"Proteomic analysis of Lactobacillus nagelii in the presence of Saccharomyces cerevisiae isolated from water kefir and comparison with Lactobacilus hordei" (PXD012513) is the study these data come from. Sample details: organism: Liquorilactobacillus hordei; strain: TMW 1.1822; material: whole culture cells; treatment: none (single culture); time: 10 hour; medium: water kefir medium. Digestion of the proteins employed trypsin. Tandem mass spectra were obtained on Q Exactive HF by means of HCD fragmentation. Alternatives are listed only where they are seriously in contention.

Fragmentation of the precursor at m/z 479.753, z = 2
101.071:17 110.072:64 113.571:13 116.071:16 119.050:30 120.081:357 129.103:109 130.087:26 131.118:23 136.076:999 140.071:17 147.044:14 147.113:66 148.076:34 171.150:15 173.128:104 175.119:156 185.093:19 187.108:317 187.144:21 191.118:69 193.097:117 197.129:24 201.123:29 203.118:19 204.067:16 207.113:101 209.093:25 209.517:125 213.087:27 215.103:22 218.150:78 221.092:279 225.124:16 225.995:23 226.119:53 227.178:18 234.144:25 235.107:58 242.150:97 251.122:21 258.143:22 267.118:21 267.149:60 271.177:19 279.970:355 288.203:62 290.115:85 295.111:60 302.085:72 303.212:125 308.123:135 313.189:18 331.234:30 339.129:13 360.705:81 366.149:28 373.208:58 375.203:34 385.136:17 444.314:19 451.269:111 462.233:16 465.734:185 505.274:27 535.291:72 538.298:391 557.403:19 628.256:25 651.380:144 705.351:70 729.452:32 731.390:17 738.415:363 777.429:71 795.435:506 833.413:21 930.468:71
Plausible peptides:
1) YGSLSYIR, probability 99%
Theoretical neutral mass: 957.4920 Da; Matched intensity: 52%; Cleavages seen: 7 of 7; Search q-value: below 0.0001; Source protein: Glycosyl transferase family 2 (BSQ49_10750, A0A3S6QRD3); Taxon: Liquorilactobacillus hordei; Observed mass: 957.491 Da; Order not shown by the fragments: none
Annotated peaks: 136.08 = Y immonium; 795.44 = y(7); 538.30 = y(4); 738.42 = y(6); 221.09 = b(2); 175.12 = y(1); 651.38 = y(5); 308.12 = b(3); 193.10 = a(2); 451.27 = y(3); 173.13 = internal SL-CO; 290.12 = b(3)-H2O; 360.71 = y(6)-H2O^2; 777.43 = y(7)-H2O; 288.20 = y(2); 201.12 = internal SL; 258.14 = internal GSL; 271.18 = y(2)-NH3